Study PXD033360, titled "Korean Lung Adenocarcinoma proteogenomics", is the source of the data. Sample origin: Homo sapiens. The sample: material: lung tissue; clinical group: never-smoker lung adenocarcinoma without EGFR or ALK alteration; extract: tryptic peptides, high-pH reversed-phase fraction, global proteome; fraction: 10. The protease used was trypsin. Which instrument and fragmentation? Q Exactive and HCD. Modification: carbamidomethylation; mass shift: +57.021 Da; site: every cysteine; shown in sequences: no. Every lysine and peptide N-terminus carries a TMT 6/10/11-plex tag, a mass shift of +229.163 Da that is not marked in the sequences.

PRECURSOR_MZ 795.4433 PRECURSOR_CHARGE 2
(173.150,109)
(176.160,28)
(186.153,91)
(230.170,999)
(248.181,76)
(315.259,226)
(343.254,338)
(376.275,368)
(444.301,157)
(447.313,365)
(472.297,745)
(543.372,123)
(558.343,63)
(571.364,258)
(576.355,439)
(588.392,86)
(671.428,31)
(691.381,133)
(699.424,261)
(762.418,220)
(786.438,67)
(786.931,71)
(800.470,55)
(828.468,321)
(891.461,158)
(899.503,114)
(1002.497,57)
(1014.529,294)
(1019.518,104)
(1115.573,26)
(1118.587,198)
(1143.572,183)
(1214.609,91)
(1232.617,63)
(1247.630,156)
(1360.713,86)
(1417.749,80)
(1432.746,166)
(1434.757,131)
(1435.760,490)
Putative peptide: LEVQEADEAK [99%]
Matched intensity: 82%
Protein: Valine--tRNA ligase (VARS1, P26640)
Position in protein: 1233-1242
Taxon: Homo sapiens
Measured neutral mass: 1588.872 Da
Termini: one end was not made by the enzyme
Assigned peaks:
230.170: intact tag
315.259: a1
343.254: b1
376.275: y1
444.301: a2
447.313: y2
472.297: b2
543.372: a3
558.343: y3-H2O
571.364: b3
576.355: y3
671.428: a4
691.381: y4
699.424: b4
762.418: y5
786.438: prec-H2O^2
786.931: prec-NH3^2
800.470: a5
828.468: b5
891.461: y6
899.503: b6
1002.497: y7-NH3
1014.529: b7
1019.518: y7
1115.573: a8
1118.587: y8
1143.572: b8
1214.609: b9
1247.630: y9